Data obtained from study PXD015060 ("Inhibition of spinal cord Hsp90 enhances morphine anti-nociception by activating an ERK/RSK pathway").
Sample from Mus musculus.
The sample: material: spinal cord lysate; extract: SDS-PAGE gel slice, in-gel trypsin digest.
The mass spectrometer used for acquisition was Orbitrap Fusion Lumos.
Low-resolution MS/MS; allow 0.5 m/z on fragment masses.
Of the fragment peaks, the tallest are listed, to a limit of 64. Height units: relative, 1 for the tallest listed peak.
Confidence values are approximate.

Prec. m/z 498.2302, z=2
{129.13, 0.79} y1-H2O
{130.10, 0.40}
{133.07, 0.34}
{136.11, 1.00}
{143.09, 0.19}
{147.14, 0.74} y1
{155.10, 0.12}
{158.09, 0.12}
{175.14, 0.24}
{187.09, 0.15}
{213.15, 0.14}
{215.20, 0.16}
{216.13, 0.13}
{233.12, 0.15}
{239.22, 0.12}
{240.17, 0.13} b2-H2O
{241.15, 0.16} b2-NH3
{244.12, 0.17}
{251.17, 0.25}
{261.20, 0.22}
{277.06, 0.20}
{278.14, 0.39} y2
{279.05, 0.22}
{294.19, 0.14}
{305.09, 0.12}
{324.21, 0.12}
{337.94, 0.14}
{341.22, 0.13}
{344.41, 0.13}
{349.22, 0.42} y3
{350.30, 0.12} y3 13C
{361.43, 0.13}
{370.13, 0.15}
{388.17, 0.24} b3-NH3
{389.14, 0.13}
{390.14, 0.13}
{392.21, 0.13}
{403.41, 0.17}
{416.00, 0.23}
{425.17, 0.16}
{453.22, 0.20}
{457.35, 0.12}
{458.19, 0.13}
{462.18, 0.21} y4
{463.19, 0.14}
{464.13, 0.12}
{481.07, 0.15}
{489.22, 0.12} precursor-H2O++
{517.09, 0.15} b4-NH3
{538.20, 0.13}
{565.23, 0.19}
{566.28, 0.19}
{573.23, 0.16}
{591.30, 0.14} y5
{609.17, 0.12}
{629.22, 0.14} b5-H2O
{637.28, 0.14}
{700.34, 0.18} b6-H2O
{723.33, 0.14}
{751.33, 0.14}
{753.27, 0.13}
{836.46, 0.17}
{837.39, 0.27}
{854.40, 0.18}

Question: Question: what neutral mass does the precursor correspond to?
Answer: First m/z − 1.00728, then × 2: 994.446 Da.

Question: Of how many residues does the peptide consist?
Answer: A total of 8 residues.

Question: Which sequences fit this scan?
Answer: QEM(+15.99)ELAMK
Assignment confidence: near certain, 99%

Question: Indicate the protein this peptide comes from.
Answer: Protein RUFY3 (Rufy3, Q9D394), residues 371 to 378.

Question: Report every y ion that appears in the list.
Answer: y1, y2, y3, y4 and y5.

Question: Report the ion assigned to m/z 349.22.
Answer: m/z 349.22 is labelled y3, which refers to the last 3 residues (AMK), charge 1+.